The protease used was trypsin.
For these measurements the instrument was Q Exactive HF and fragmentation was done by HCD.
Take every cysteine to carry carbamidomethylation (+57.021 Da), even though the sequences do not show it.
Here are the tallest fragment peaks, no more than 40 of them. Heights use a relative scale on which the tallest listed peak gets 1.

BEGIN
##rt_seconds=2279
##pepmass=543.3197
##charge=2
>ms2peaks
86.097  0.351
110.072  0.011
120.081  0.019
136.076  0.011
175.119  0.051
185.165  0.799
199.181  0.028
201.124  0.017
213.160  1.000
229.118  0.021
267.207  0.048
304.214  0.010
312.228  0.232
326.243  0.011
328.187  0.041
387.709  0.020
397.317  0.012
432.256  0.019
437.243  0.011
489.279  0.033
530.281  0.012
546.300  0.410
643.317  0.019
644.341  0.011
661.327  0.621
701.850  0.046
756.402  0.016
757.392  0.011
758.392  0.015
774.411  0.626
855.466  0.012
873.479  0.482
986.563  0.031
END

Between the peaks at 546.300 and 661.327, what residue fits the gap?
The gap is 115.027, which matches aspartate (D), residue mass 115.027.

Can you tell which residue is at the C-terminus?
Arginine (R).

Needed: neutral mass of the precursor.
1084.625 Da, the result of (m/z minus 1.00728) times 2.

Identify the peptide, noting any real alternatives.
VLVIDGGGSLR, 99%

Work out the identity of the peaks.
[(86.097, "Imm-L/I"), (175.119, "y1"), (185.165, "a2"), (201.124, "int. SL"), (213.160, "b2"), (229.118, "int. ID"), (312.228, "b3"), (326.243, "int. LVI"), (328.187, "int. VID"), (387.709, "y8(2+)"), (432.256, "y4"), (437.243, "y9(2+)"), (489.279, "y5"), (546.300, "y6"), (643.317, "y7-H2O"), (661.327, "y7"), (756.402, "y8-H2O"), (774.411, "y8"), (855.466, "y9-H2O"), (873.479, "y9"), (986.563, "y10")]

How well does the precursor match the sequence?
Computed m/z 543.3193, giving +0.7 ppm error.

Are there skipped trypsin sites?
None were missed.

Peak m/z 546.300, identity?
mz=546.300; ion=y6; description=the last 6 residues (GGGSLR), charge 1+